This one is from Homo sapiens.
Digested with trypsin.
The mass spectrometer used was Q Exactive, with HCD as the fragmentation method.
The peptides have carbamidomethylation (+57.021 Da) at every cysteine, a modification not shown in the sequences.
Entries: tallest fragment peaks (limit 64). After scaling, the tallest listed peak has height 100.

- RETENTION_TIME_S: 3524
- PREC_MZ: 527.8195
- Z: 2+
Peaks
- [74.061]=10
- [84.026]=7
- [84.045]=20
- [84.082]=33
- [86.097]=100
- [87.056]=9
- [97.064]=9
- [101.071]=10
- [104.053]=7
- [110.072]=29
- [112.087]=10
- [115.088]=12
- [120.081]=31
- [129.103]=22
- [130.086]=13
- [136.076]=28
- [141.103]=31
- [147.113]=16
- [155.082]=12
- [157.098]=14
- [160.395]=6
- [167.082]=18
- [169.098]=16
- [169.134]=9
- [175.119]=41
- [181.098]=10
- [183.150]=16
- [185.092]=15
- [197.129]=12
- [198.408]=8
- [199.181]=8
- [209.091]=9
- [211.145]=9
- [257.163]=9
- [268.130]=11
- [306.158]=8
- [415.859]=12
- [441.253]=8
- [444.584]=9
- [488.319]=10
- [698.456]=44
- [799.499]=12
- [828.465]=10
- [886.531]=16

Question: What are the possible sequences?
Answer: APSTPLLTVR
Match confidence: 99%
Also possible: none in contention

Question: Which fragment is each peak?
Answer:
- 175.12: y1+ +R
- 488.32: y4+ +LTV
- 698.46: y6+ +PL
- 799.50: y7+ +T
- 886.53: y8+ +S
- 169.10: b2+ +AP
- 257.16: y2-NH3+
- 141.10: a2+
- 74.06: Imm-T
- 86.10: Imm-L/I
- 112.09: Imm-R-NH3

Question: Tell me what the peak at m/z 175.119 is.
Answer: The signal at m/z 175.119 is annotated y1+: the last residue (R), charge 1+.

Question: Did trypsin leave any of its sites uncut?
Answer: Zero missed sites.